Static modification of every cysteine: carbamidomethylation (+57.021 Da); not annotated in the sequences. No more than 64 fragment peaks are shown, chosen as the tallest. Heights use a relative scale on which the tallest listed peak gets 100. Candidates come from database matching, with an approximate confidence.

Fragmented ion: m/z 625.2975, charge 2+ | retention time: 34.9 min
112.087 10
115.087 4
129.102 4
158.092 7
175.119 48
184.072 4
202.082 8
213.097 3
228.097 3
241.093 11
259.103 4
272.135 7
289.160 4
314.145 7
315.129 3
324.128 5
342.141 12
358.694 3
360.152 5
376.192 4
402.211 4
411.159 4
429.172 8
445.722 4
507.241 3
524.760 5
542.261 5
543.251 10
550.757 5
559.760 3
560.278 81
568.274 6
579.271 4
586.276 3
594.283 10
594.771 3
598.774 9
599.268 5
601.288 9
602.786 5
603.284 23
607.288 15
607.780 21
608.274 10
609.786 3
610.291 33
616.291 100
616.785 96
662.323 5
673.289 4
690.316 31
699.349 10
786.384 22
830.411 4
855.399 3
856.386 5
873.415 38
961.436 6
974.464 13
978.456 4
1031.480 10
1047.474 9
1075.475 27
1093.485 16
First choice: GGSGTSSRPSSNR (prob. 0.99)
Chemical formula: C46H80N20O21
Precursor error: -0.2 ppm
Share of listed intensity explained: 74%
Cleavages seen: 10 of 12
Specificity: one end was not made by the enzyme
Matched peaks: immonium R-NH3 (112.087) | y1-NH3 (158.092) | y1 (175.119) | b3-H2O (184.072) | b3 (202.082) | b4-H2O (241.093) | b4 (259.103) | y2-NH3 (272.135) | y2 (289.160) | b5-H2O (342.141) | y6++ (358.694) | b5 (360.152) | y3 (376.192) | y7++ (402.211) | b6-H2O (429.172) | y8++ (445.722) | y10++ (524.760) | y5-H2O (542.261) | y5-NH3 (543.251) | y11-NH3++ (559.760) | y5 (560.278) | y11++ (568.274) | precursor-H2O++ (616.291) | precursor-NH3++ (616.785) | a8 (662.323) | b8-NH3 (673.289) | b8 (690.316) | y6-NH3 (699.349) | y7-NH3 (786.384) | b10-H2O (856.386) | y8-NH3 (873.415) | b11 (961.436) | y9-NH3 (974.464) | y10-NH3 (1031.480) | a12 (1047.474) | b12 (1075.475)

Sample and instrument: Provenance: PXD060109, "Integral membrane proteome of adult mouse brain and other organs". Sample species: Mus musculus. Sample details: genotype: wild type; material: spleen; extract: integral membrane fraction (carbonate-extracted); time: adult. The peptides result from digestion with trypsin.